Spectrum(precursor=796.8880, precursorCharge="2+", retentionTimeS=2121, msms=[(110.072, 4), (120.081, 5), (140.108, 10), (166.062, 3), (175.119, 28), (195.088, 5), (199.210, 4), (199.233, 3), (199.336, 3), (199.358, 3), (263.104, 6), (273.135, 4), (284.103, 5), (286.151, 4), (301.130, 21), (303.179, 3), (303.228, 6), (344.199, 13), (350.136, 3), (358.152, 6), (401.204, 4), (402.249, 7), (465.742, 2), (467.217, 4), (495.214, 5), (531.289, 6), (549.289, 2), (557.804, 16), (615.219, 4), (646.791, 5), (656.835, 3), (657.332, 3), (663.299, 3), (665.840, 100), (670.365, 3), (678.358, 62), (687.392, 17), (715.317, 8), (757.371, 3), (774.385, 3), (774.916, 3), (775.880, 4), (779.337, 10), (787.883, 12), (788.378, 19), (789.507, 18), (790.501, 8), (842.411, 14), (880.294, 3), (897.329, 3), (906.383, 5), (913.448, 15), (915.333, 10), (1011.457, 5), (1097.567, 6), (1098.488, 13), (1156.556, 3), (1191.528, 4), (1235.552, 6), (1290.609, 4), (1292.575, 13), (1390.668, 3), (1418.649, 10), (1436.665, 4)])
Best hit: FDSEK[+56.0262]AGDREVQR
P(correct): 0.90
Modifications: propionylation on K5
Molecular formula: C66H105N21O25
Explained intensity: 52%
Bond coverage: 9 of 12
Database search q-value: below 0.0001
From protein: 26S proteasome regulatory subunit 6A (PSMC3, P17980)
Location: 296-308
Species: Homo sapiens
Observed mass: 1591.761 Da
Assignments: 120.081 is imm(F); 175.119 is y1; 263.104 is b2; 286.151 is y2-NH3; 303.179 is y2; 350.136 is b3; 401.204 is int. SEK[+56.0262]; 402.249 is y3; 465.742 is y8++; 531.289 is y4; 549.289 is y9-NH3++; 557.804 is y9++; 656.835 is y11-H2O++; 657.332 is y11-NH3++; 663.299 is b5; 665.840 is y11++; 670.365 is y5-NH3; 687.392 is y5; 787.883 is precursor-H2O++; 788.378 is precursor-NH3++; 842.411 is y7-NH3; 906.383 is b8; 913.448 is y8-NH3; 1097.567 is y9-NH3; 1191.528 is b10; 1290.609 is b11; 1390.668 is a12; 1418.649 is b12

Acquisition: Species of origin: Homo sapiens. Sample details: strain: U2OS; material: cells (histone gel bands from total extract). Proteins were proteolysed with trypsin. The spectra come from Q Exactive HF, and fragmentation was by HCD.